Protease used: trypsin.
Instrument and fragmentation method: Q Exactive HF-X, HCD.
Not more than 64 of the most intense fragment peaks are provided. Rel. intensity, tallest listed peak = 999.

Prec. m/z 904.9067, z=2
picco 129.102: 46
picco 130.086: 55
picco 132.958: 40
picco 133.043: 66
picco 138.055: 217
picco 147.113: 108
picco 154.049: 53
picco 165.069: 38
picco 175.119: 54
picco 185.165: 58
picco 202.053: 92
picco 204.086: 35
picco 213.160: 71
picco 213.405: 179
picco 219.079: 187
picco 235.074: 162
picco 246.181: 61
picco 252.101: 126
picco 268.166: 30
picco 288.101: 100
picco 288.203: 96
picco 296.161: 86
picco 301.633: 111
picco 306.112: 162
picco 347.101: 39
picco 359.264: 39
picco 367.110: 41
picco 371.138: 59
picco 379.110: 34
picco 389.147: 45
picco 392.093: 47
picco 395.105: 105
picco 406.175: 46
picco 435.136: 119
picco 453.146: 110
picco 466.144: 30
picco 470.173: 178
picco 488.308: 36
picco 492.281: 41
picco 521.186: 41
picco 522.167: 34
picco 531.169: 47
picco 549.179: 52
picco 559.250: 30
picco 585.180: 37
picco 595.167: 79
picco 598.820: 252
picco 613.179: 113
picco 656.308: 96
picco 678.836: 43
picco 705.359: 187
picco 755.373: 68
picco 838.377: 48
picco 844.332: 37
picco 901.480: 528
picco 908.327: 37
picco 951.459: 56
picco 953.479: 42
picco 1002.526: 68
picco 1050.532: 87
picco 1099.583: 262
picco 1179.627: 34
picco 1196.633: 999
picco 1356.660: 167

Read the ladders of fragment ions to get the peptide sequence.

The precursor's neutral mass is 1807.799 Da, given m/z 904.9067 and charge 2+.

From a start of water plus a proton (19.018), the y ions read from the C-terminal end:
y1 147.113: +128.095 = K
y2 246.181: +99.068 = V
y3 359.264: +113.083 = L/I
y4 488.308: +129.044 = E
y6 705.359: +217.051 = a mass that would fit C(+57.02) + G
y8 901.480: +196.121 = a mass that would fit P + V
y9 1002.526: +101.046 = T
y10 1099.583: +97.057 = P
y11 1196.633: +97.050 = P
y12 1356.660: +160.027 = C(+57.02)
Last y ion to whole peptide (MH+): 452.15 = an open gap

b series, N-terminal end first, starting from the mass of a proton (1.007):
b2 219.079: +218.072 = a mass that would fit A + M(+15.99), or M + S
b3 306.112: +87.033 = S
b4 453.146: +147.034 = M(+15.99)
b5 613.179: +160.033 = C(+57.02)
b ion 908.327: +295.148 = an open gap

These singly charged ions give only part of the sequence: [218.072]SM(+15.99)C(+57.02)PPT[196.121][217.051]ELVK. L stands for leucine or isoleucine, which have the same mass.

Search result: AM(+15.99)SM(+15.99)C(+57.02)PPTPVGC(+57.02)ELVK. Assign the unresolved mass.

218.072 = AM(+15.99) (calculated 218.073)
196.121 = PV (calculated 196.121)
217.051 = GC(+57.02) (calculated 217.052)
Its calculated mass is 1807.798 Da, and the precursor gives 1807.799.

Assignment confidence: very strong
Marked peaks:
* 147.113 = y1 +K
* 246.181 = y2 +V
* 359.264 = y3 +L
* 488.308 = y4 +E
* 705.359 = y6 +GC(+57.02)
* 901.480 = y8 +PV
* 1002.526 = y9 +T
* 1099.583 = y10 +P
* 1196.633 = y11 +P
* 598.820 = y11++
* 1356.660 = y12 +C(+57.02)
* 678.836 = y12++
* 219.079 = b2 +AM(+15.99)
* 306.112 = b3 +S
* 453.146 = b4 +M(+15.99)
* 613.179 = b5 +C(+57.02)
* 908.327 = b8 +PPT
* 129.102 = y1-H2O
* 130.086 = y1-NH3
* 288.101 = b3-H2O
* 389.147 = b4-CH4SO
* 435.136 = b4-H2O
* 549.179 = b5-CH4SO
* 595.167 = b5-H2O
* 844.332 = b8-CH4SO
* 585.180 = a5
* 185.165 = internal-LV-CO
* 213.160 = internal-LV
* 235.074 = internal-M(+15.99)S
* 296.161 = internal-PPT
* 347.101 = internal-GC(+57.02)E
* 395.105 = internal-SM(+15.99)C(+57.02)
* 492.281 = internal-PPTPV
* 656.308 = internal-PVGC(+57.02)EL
* 133.043 = imm(C(cam))